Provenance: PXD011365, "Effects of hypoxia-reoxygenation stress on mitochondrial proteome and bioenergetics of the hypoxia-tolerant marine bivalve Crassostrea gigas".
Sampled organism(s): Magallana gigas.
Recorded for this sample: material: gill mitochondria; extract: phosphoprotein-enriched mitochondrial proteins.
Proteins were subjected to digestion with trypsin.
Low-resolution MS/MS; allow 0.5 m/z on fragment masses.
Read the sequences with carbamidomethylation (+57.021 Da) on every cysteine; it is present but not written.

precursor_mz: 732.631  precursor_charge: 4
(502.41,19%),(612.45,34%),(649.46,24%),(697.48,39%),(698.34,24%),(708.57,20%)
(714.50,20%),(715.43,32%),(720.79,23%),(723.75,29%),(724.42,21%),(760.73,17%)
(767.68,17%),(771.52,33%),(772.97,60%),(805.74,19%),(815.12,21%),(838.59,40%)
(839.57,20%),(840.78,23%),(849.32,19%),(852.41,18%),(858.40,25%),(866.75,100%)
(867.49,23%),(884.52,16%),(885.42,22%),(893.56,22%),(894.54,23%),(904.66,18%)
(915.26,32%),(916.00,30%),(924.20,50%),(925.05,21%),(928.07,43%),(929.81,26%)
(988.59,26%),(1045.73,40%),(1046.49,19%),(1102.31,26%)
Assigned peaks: y4+ 502.41, y5+ 649.46, y7+ 893.56, y13++ 767.68, y15++ 866.75, y16++ 924.20, y18++ 1045.73, y19++ 1102.31, b6+ 612.45, b8+ 838.59, b16++ 840.78, b7-NH3+ 708.57, b8+ 13C 839.57
Leading candidate: AILSQVLLDQDPTDVALNQDEFNQLK [90%]
Formula: C128H207N33O45; Monoisotopic mass: 2926.4924 Da; Backbone bonds with an ion: 10 of 25; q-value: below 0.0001; Order not fixed by the main ion series: A1-V6, D9-Q10, P12-T13, D14-A16, L17-Q19, D20-E21, N23-K26